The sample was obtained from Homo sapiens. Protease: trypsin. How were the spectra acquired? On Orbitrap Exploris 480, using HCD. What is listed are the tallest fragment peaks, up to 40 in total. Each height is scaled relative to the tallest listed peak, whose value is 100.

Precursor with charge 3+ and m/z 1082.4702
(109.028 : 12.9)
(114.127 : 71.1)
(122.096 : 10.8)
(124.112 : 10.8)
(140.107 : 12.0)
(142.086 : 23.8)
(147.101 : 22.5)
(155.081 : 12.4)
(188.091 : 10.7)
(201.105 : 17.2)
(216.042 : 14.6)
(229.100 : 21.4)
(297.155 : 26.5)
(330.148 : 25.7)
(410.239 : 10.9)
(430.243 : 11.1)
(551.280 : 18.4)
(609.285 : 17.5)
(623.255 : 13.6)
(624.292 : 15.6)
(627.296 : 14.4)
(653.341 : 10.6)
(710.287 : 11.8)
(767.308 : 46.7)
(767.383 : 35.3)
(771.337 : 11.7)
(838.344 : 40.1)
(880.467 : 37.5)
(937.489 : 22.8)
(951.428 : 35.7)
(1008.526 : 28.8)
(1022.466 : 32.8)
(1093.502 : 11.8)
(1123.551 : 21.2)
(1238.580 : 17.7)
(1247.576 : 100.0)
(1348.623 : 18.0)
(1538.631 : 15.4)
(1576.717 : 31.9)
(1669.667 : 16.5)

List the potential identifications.
(tmtpro)-SSSSNLGADDGY(ph)MPMTPGAALAGSGSGSC(cam)R
Reliability: 99%

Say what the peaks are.
PG internal 155.081
MP-CO internal 201.105
imm(Y(ph)) 216.042
MP internal 229.100
PGAA internal 297.155
PMT internal 330.148
PGAAL internal 410.239
y6 623.255
y14^2 624.292
b4 653.341
y7 710.287
y8 767.308
b5 767.383
y9 838.344
b6 880.467
b7 937.489
y10 951.428
b8 1008.526
y11 1022.466
y12 1093.502
b9 1123.551
b10 1238.580
y14 1247.576
y15 1348.623
b12 1538.631
y17 1576.717
b13 1669.667

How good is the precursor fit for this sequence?
The expected m/z is 1082.4672, making the error +2.8 ppm.